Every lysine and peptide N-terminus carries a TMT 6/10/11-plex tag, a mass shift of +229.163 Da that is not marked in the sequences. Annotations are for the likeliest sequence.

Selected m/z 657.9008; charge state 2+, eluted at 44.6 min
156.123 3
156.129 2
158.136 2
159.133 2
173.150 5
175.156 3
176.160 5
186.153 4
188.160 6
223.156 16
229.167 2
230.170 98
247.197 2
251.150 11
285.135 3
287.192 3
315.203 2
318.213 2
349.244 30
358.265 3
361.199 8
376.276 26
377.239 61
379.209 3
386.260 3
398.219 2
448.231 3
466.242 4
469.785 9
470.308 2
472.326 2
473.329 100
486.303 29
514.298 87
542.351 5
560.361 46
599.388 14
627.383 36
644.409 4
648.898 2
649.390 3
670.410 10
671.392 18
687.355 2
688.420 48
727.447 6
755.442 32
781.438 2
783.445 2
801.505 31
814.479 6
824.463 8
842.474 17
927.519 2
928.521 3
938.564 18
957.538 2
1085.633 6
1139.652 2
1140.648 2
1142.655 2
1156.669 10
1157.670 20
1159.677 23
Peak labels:
y1 +K: 376.276
y2 +P: 473.329
y3 +S: 560.361
y4 +Q: 688.420
y5 +I: 801.505
y6 +H: 938.564
y6++: 469.785
b1 +F: 377.239
b2 +H: 514.298
b3 +I: 627.383
b4 +Q: 755.442
b5 +S: 842.474
y1-H2O: 358.265
y3-H2O: 542.351
y4-H2O: 670.410
y4-NH3: 671.392
b5-H2O: 824.463
a1: 349.244
a2: 486.303
a3: 599.388
a4: 727.447
a5: 814.479
parent-H2O++: 648.898
parent-NH3++: 649.390
int. HI-CO: 223.156
int. HI: 251.150
int. HIQ: 379.209
int. HIQS: 466.242
whole tag: 230.170
Proposed sequence: FHIQSPK
Probability: 0.99
Also possible: none found
Chemical formula: C56[13C]8H101N13[15N]2O14 | Intensity explained: 84% | Cleavages seen: 6 of 6 | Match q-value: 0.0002 | Source protein: Apolipophorins (apolpp, Q9V496) | Protein positions: 1462-1468 | Residues whose order the peaks leave open: none

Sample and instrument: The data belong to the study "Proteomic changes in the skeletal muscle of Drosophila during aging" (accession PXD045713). Organism: Drosophila melanogaster. Sample conditions: run type: fraction series; strain: w1118; material: thorax (skeletal muscle), male; mixed conditions: age 1 week and 8 weeks; fraction: 9. Protease for the digest: trypsin. Which instrument and fragmentation? Orbitrap Fusion and HCD.